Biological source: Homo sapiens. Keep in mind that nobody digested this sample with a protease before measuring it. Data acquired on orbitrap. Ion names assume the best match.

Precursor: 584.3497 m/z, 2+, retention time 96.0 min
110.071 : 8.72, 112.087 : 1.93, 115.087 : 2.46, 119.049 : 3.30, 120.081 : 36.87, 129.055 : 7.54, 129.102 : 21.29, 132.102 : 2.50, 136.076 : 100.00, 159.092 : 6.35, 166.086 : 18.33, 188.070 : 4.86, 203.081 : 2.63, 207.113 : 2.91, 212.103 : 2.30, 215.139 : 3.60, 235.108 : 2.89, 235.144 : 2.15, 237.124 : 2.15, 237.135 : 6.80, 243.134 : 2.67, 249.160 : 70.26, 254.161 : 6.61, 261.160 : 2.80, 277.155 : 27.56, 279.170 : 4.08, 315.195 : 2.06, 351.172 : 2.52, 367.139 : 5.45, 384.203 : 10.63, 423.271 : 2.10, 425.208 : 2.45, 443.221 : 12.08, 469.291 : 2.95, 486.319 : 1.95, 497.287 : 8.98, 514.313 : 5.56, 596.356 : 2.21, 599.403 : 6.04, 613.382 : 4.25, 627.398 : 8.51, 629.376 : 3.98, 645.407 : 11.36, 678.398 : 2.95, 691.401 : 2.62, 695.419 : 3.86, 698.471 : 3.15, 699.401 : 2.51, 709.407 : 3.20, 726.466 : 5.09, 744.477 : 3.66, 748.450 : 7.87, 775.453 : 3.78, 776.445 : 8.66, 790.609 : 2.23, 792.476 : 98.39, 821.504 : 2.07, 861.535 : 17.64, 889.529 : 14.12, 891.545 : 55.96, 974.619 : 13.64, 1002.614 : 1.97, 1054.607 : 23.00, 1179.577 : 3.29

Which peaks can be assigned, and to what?
166.086: y1 +F
279.170: y2 +L
695.419: y5 +RFL
792.476: y6 +P
891.545: y7 +V
1054.607: y8 +Y
277.155: b2 +LY
629.376: b5 +VPR
315.195: b5^2
776.445: b6 +F
889.529: b7 +L
1002.614: b8 +L
261.160: y2-18
678.398: y5-17
775.453: y6-17
249.160: a2
748.450: a6
861.535: a7
974.619: a8
254.161: internal PR
514.313: internal PRFL
627.398: internal PRFLL
112.087: immonium R-17
120.081: immonium F
136.076: immonium Y

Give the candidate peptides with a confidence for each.
LYVPRFLLF
Reliability: 99%
Next best: none close

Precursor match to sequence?
The expected m/z is 584.3499, making the error -0.3 ppm.

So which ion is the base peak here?
What appears at m/z 136.076 is immonium Y, namely the immonium ion of tyrosine.